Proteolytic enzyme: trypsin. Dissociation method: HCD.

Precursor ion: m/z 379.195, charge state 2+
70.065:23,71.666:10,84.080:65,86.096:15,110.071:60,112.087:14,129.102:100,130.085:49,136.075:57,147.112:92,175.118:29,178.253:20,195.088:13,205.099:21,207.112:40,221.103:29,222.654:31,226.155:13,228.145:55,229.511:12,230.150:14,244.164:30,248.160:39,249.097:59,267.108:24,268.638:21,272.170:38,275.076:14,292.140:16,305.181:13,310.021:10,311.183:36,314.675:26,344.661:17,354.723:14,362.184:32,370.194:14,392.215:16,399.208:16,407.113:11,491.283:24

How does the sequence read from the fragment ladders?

Neutral precursor mass: 756.375 Da, from m/z 379.195 at charge 2+.

y-ion ladder, read starting at the C-terminus, from H2O plus a proton (19.018):
y1 147.112: +128.094 = K
y2 248.160: +101.048 = T
y3 305.181: +57.021 = G
y4 392.215: +87.034 = S
y5 491.283: +99.068 = V
Step from the final y ion to the whole peptide (MH+): 266.10 = a mass that would fit E + H

These steps get as far as [266.10 Da]VSGTK, leaving the gaps open.

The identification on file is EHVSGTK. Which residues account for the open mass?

EH accounts for the 266.10 gap (calc. 266.102).
Whole peptide: calculated 756.377 Da, measured 756.375.

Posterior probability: 0.99
Explained peaks: K-NH3 immonium 84.080, H immonium 110.071, y(1)-H2O 129.102, y(1)-NH3 130.085, y(1) 147.112, y(2)-H2O 230.150, y(2) 248.160, b(2)-H2O 249.097, b(2) 267.108, y(3) 305.181, y(6)²⁺ 314.675, p-H2O²⁺ 370.194, y(4) 392.215, y(5) 491.283